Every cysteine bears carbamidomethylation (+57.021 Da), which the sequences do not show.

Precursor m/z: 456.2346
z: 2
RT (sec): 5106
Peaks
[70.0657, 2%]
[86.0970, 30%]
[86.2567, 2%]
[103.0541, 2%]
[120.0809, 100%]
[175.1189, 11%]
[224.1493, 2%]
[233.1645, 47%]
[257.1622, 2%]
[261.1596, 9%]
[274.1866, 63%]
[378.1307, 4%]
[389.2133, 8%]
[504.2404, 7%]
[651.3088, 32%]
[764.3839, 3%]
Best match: FLNEFNK
Conf.: favoured, 75%
Also possible: none close
Observed mass: 910.455 Da
Explained peaks:
imm(F) 120.08
a2 233.16
b5 651.31
imm(L/I) 86.10
b2 261.16
b4 504.24
y6 764.38

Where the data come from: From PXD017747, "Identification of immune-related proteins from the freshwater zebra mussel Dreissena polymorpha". The biological material was derived from Dreissena polymorpha. Digest: trypsin. The mass spectrometer used for acquisition was Q Exactive HF.